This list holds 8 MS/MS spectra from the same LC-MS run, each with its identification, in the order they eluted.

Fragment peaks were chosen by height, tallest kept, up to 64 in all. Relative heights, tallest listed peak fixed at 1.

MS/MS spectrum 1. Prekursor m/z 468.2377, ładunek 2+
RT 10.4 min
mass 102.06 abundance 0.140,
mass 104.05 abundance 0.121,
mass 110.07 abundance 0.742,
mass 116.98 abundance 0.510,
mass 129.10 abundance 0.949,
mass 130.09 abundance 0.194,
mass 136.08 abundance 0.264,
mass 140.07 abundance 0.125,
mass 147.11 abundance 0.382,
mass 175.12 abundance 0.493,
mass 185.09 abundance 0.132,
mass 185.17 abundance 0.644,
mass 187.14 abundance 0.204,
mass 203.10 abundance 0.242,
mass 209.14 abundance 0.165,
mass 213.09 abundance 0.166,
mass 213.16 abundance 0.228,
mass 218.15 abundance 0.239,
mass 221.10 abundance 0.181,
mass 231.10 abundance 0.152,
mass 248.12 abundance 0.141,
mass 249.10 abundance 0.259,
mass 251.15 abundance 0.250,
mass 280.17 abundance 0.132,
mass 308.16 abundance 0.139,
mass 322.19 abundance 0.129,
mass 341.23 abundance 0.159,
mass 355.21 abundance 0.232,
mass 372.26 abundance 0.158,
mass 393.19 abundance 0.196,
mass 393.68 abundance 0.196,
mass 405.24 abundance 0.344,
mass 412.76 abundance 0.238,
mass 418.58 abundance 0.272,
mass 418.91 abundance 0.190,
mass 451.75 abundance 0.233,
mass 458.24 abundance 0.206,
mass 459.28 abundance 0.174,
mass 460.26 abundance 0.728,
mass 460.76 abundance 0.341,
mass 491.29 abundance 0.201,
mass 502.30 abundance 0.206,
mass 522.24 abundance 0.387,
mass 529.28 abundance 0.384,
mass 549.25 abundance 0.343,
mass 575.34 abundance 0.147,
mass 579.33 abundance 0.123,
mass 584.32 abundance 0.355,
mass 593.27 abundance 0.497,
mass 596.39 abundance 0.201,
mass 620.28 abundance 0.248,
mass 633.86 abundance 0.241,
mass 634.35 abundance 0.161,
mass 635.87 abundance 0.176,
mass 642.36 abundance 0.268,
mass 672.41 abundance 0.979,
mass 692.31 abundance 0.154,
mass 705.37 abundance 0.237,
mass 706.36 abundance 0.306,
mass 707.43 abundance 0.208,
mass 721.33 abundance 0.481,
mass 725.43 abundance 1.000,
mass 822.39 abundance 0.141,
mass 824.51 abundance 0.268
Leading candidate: LTTAGGEMR
Match confidence: strong
Could also be: none in contention
Identified fragments:
ion	m/z
y1	175.12
y7	721.33
y5	549.25
y6	620.28
a2	187.14
y8	822.39
E immonium	102.06
M immonium	104.05

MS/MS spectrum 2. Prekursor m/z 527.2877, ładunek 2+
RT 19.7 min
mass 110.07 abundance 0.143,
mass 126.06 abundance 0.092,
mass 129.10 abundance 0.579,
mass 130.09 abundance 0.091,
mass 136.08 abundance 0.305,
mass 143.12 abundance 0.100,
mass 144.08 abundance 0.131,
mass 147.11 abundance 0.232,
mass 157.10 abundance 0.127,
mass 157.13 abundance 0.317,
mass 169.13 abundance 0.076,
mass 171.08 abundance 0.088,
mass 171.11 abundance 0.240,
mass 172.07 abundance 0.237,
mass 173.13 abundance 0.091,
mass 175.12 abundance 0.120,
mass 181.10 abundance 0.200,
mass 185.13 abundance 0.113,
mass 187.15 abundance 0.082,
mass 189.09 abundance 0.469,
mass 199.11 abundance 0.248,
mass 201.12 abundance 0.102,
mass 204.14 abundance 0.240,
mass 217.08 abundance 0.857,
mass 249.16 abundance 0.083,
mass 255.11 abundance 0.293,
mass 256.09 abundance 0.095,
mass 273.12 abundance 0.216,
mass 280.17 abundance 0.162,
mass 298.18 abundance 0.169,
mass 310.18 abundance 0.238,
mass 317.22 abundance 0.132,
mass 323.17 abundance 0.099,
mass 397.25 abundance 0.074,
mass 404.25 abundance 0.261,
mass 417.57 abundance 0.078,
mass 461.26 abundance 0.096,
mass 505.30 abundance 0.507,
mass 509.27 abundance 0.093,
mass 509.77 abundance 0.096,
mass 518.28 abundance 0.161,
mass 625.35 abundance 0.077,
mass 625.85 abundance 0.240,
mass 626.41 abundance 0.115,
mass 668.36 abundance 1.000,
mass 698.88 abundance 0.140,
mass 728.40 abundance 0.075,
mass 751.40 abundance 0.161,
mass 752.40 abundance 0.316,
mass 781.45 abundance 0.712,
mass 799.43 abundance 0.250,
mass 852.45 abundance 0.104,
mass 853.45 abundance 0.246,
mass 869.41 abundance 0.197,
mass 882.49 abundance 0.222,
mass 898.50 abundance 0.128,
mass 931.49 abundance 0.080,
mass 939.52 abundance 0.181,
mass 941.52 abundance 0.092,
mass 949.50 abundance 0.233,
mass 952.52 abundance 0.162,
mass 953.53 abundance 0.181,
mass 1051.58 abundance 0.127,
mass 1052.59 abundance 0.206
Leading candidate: NGTLYTSLGK
Match confidence: very strong
Could also be: none in contention
Identified fragments:
ion	m/z
y6	668.36
y7	781.45
y1-H2O	129.10
y5	505.30
Y immonium	136.08
b3-H2O	255.11
y4	404.25
y2	204.14
b2	172.07
y1	147.11
y8	882.49
b3	273.12
y9	939.52
p-H2O++	518.28
y3	317.22
a2	144.08
y9-H2O++	461.26
b3-NH3	256.09
y1-NH3	130.09

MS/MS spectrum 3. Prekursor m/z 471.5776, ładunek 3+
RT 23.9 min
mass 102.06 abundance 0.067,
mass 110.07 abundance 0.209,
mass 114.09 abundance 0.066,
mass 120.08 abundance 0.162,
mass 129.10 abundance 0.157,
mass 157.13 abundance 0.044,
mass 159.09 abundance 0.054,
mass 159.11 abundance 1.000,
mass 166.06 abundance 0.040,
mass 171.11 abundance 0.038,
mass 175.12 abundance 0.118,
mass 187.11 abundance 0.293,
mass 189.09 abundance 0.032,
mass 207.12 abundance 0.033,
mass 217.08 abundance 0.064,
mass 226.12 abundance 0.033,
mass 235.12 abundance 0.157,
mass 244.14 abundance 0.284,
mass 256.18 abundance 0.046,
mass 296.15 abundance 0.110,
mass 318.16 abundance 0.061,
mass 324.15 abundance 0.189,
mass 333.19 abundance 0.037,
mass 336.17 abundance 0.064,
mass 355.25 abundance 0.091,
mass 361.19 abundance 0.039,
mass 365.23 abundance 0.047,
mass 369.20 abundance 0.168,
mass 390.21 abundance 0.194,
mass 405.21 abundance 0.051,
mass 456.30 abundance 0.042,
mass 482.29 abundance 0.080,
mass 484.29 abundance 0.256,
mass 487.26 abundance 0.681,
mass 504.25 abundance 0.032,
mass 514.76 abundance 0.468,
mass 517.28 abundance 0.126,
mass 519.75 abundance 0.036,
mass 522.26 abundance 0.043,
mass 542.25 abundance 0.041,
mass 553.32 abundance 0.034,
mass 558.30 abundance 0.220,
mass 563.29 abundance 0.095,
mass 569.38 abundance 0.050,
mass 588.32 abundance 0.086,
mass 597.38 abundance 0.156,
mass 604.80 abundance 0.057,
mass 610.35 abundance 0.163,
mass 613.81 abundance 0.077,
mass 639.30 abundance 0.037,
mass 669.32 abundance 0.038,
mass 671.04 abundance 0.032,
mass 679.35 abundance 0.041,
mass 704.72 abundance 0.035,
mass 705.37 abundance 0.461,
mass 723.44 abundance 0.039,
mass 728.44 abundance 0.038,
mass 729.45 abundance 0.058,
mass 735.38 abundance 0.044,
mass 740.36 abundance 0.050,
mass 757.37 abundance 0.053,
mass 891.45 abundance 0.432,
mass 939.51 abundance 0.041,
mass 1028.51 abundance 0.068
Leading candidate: SVTPHWFAPGTGR
Match confidence: very strong
Could also be: none in contention
Identified fragments:
ion	m/z
a2	159.11
y5	487.26
y9++	514.76
y7	705.37
y8	891.45
b2	187.11
y5++	244.14
y6	558.30
H immonium	110.07
y4	390.21
HW internal	324.15
F immonium	120.08
PH internal	235.12
y1	175.12
HW-CO internal	296.15
y10++	563.29
y11++	613.81
y9	1028.51
TPH internal	336.17
TPH-H2O internal	318.16
y11-H2O++	604.80
W immonium	159.09
HWFA internal	542.25
y3	333.19
APG internal	226.12
PH-CO internal	207.12

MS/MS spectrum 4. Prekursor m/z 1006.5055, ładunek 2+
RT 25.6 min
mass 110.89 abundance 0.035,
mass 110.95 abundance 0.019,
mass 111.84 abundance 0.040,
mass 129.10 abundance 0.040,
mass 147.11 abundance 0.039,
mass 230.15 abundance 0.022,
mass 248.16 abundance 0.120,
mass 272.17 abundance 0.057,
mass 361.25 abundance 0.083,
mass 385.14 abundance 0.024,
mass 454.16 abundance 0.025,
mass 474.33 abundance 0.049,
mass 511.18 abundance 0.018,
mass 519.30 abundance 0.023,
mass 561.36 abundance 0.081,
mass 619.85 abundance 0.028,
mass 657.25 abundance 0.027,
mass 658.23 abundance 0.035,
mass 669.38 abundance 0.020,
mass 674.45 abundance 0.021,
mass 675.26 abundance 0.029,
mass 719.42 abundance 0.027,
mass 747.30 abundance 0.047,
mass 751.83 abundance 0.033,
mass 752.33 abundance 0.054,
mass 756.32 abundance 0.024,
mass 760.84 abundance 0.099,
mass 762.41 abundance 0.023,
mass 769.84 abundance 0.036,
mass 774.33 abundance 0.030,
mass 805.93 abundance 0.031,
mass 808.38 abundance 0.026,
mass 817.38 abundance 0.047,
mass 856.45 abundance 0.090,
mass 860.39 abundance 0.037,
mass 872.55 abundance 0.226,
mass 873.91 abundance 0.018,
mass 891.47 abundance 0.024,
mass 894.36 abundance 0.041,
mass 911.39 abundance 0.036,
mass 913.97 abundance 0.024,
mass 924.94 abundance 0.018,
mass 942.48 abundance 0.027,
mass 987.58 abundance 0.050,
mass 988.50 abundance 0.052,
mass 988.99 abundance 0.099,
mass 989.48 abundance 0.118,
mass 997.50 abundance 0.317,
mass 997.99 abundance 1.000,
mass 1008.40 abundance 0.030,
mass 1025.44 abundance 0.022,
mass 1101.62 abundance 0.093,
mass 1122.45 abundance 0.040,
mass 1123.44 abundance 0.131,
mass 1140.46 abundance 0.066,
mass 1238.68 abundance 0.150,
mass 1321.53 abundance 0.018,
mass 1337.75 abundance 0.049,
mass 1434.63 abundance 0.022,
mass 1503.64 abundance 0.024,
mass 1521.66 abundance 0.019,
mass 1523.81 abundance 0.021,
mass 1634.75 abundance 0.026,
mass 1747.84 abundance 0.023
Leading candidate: QGDTSGEVHNDPTLSLLTK
Match confidence: very strong
Could also be: none in contention
Identified fragments:
ion	m/z
p-NH3++	997.99
p-H2O++	997.50
y8	872.55
y11	1238.68
b11-NH3	1123.44
y2	248.16
b15-H2O++	760.84
y10	1101.62
y16++	856.45
y3	361.25
y5	561.36
b11	1140.46
y9	987.58
y4	474.33
y12	1337.75
b16-H2O++	817.38
b9-NH3	894.36
y1-H2O	129.10
b11-H2O	1122.45
y1	147.11
b15++	769.84
b9	911.39
b7-NH3	658.23
y15++	805.93
b8	774.33
b10-NH3	1008.40
b7	675.26
y11++	619.85
y18++	942.48
b7-H2O	657.25
b16-NH3	1634.75
b4-NH3	385.14
b8-H2O	756.32
y17++	913.97
y14++	762.41
b14-NH3	1434.63
b10	1025.44
y2-H2O	230.15
y14	1523.81
y6	674.45
y12++	669.38
b15-NH3	1521.66
b13-NH3	1321.53
b18-NH3++	924.94

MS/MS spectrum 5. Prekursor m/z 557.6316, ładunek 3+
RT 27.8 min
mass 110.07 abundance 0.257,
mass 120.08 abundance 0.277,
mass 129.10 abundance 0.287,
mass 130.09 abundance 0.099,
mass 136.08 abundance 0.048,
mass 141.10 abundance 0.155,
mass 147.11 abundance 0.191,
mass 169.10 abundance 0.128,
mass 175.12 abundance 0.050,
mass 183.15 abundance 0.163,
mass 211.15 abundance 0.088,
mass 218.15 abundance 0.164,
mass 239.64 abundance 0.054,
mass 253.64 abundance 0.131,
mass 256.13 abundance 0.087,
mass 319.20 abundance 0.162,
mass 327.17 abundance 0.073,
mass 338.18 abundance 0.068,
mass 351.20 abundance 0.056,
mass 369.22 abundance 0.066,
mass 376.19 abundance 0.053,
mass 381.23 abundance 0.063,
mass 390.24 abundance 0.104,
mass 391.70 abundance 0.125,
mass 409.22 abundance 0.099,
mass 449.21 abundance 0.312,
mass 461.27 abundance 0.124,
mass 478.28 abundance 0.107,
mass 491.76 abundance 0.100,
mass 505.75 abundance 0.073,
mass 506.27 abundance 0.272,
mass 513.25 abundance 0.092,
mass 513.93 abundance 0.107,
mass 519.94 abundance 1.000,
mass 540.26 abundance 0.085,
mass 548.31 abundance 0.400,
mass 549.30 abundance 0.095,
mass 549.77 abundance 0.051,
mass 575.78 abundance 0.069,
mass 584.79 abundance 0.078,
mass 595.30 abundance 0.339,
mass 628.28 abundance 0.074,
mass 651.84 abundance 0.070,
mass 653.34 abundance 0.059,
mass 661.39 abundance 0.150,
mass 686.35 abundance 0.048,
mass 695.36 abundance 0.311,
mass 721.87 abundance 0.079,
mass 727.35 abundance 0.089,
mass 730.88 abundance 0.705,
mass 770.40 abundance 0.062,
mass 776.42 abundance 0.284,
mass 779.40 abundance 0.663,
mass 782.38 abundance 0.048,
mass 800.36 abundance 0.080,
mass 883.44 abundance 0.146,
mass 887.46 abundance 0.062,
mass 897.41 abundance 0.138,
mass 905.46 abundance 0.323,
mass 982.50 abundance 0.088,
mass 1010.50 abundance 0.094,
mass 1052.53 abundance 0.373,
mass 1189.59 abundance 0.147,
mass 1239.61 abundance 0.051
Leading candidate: LPASLHFEDISAATAK
Match confidence: very strong
Could also be: none in contention
Identified fragments:
ion	m/z
y15+++	519.94
y14++	730.88
y15++	779.40
y6	548.31
y10	1052.53
y11++	595.30
y9	905.46
y13++	695.36
y1-H2O	129.10
y8	776.42
F immonium	120.08
PASLH internal	506.27
H immonium	110.07
y1	147.11
y2	218.15
a2	183.15
y3	319.20
PA-CO internal	141.10
y7	661.39
y11	1189.59
PA internal	169.10
y5	461.27
y4	390.24
y1-NH3	130.09
ASLH internal	409.22
b9	1010.50
b2	211.15
a9	982.50
PAS internal	256.13
y14-H2O++	721.87
b9++	505.75
y12++	651.84
SLH internal	338.18
b4	369.22
y15-H2O++	770.40
y9-H2O	887.46
PASLHF internal	653.34
b4-H2O	351.20
y13-H2O++	686.35

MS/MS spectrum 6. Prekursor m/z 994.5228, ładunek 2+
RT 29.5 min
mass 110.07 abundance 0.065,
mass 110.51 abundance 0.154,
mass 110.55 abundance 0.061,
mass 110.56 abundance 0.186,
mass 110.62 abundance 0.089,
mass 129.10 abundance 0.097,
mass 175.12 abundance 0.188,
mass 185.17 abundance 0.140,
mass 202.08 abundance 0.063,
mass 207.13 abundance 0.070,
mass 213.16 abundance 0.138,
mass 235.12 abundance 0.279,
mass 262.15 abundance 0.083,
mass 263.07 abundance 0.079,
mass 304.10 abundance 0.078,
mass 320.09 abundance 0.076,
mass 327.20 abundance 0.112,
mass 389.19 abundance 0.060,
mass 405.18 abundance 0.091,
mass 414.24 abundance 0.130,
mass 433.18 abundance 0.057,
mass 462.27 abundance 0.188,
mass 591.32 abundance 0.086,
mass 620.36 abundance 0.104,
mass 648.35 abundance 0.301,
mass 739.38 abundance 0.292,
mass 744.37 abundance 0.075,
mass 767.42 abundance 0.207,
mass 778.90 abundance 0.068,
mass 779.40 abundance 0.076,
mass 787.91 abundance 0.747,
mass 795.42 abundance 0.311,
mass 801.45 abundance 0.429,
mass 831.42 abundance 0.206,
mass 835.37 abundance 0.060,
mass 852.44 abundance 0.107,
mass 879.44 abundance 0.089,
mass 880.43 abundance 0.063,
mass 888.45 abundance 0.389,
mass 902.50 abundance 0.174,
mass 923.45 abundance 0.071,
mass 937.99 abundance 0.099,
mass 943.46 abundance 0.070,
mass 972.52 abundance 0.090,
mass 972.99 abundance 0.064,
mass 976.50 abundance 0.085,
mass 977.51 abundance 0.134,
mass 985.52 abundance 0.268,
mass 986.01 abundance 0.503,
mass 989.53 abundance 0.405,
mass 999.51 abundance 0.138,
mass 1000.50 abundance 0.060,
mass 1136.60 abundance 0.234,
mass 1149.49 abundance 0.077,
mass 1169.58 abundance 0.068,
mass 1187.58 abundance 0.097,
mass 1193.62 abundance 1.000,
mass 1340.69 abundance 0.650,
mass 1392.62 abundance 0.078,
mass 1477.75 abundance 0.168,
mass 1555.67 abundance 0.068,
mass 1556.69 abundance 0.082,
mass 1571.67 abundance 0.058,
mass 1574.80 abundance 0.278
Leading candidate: LVNSPHFGFSTPIETVSR
Match confidence: very strong
Could also be: none in contention
Identified fragments:
ion	m/z
y11	1193.62
y14++	787.91
y12	1340.69
p-NH3++	986.01
y7	801.45
y9	989.53
y16++	888.45
b7	795.42
b6	648.35
y13++	739.38
PH internal	235.12
y14	1574.80
p-H2O++	985.52
y10	1136.60
a7	767.42
y15++	831.42
y1	175.12
y4	462.27
y8	902.50
y13	1477.75
a2	185.17
b9	999.51
b2	213.16
b4	414.24
b3	327.20
b8	852.44
a6	620.36
y17++	937.99
b11	1187.58
y16-H2O++	879.44
y5	591.32
y2	262.15
y14-NH3++	779.40
PH-CO internal	207.13
b11-H2O	1169.58
y14-H2O++	778.90
H immonium	110.07
NS internal	202.08

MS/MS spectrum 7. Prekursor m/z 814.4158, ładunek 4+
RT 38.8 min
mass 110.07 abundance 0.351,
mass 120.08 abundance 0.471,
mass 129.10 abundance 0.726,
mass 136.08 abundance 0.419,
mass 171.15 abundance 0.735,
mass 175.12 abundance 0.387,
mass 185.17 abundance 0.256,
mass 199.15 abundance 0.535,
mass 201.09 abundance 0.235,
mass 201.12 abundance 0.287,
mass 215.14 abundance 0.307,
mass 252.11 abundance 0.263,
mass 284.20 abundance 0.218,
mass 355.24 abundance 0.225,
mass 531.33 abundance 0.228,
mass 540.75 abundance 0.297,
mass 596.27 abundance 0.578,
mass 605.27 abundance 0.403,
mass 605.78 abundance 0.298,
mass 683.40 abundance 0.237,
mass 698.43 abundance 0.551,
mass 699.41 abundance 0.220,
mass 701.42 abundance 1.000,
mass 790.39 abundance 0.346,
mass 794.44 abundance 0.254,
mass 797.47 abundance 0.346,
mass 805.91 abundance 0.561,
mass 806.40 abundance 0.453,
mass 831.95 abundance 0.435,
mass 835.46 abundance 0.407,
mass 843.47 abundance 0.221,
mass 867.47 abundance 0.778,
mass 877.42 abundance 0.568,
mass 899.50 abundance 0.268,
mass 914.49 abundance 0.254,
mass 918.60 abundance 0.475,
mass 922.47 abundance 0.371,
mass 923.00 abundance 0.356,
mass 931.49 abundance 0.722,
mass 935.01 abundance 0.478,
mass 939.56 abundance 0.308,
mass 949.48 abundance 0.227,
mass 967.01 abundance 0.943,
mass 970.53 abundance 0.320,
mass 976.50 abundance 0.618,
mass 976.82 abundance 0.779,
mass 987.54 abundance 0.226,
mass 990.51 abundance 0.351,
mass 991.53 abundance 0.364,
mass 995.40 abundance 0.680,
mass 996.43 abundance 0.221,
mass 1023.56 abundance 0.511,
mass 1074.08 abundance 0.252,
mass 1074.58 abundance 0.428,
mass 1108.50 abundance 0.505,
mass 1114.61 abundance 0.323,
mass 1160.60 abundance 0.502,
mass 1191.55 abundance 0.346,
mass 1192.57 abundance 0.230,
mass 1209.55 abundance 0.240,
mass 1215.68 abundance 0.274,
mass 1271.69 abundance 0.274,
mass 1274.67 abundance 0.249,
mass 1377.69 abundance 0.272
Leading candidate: AELGEHDENITLAQAETM[Oxidation]LGKDLLDKVER
Match confidence: strong
Could also be: none in contention
Identified fragments:
ion	m/z
y17++	967.01
y15++	867.47
y16++	931.49
b9	995.40
b11-H2O++	596.27
y18++	1023.56
b10	1108.50
y17-CH4SO++	935.01
y14++	831.95
y19++ M+1	1074.58
y15-CH4SO++	835.46
b11++	605.27
y1	175.12
y16-H2O++	922.47
y16-NH3++	923.00
H immonium	110.07
b11-H2O	1191.55
y8-NH3	970.53
y16-CH4SO++	899.50
y19++	1074.08
b11	1209.55
b2	201.09
y4	531.33
y8	987.54

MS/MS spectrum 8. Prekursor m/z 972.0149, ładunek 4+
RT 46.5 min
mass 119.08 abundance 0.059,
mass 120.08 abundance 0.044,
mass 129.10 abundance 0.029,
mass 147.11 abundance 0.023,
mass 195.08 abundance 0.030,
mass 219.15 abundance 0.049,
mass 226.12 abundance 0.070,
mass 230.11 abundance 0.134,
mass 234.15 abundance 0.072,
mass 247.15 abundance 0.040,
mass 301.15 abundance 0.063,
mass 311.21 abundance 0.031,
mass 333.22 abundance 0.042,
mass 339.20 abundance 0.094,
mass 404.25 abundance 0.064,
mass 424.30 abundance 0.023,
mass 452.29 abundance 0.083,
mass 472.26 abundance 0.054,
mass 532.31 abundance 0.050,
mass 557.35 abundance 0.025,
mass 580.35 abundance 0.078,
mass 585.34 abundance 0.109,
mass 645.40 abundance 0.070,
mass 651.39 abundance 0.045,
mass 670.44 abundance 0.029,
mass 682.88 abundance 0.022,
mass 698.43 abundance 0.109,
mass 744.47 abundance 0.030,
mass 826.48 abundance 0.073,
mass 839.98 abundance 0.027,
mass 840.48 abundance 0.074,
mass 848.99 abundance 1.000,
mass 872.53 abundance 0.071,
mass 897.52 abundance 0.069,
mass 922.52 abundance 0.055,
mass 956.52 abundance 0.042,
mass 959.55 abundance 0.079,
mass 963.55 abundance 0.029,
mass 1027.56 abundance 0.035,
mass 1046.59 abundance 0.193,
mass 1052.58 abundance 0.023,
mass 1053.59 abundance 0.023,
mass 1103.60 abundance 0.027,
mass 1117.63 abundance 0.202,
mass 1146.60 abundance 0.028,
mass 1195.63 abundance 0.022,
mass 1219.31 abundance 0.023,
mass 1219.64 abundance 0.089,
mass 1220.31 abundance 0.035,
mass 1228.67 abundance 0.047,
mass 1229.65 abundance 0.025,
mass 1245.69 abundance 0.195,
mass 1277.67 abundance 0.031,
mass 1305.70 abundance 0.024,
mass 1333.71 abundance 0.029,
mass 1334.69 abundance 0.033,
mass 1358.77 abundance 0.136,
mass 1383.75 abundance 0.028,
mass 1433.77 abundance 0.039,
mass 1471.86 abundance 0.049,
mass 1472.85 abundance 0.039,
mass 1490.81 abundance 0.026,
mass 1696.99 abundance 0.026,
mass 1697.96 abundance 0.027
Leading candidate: TQAFEDITITVIDLQQNIDRQHPLVFDKATDTAK
Match confidence: strong
Could also be: none in contention
Identified fragments:
ion	m/z
b2	230.11
y32+++ M+1	1219.64
b3	301.15
F immonium	120.08
y25++	1433.77
y27+++	1027.56
y1-H2O	129.10
y23++	1333.71
y30+++	1146.60
y29+++	1103.60
y12	1305.70
y1	147.11
y32+++	1219.31
y31+++	1195.63
Further peaks fit a co-eluting peptide: VFPGALLQASSGAVLQAVSK (2+, m/z 972.06): y2 234.15, b2 247.15, y3 333.22, y4 404.25, b5 472.26, y5 532.31, b6 585.34, y6 645.40, b7 698.43, y7 744.47, b8 826.48, y9 872.53, b9 897.52, y10 959.55, y11 1046.59, y12 1117.63, y13 1245.69, y14 1358.77, y15 1471.86

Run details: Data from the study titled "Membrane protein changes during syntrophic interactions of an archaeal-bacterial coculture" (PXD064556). Species in the dataset: Nitratidesulfovibrio vulgaris str. Hildenborough and Methanococcus maripaludis S2. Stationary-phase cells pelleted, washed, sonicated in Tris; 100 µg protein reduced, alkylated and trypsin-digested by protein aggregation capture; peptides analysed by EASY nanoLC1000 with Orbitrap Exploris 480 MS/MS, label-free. Conditions of this sample: material: whole cells; medium: CCMA medium, anaerobic, 37 °C; time: stationary phase. Peptides were produced with trypsin as the protease. Fragmentation: HCD; instrument: Orbitrap Exploris 480.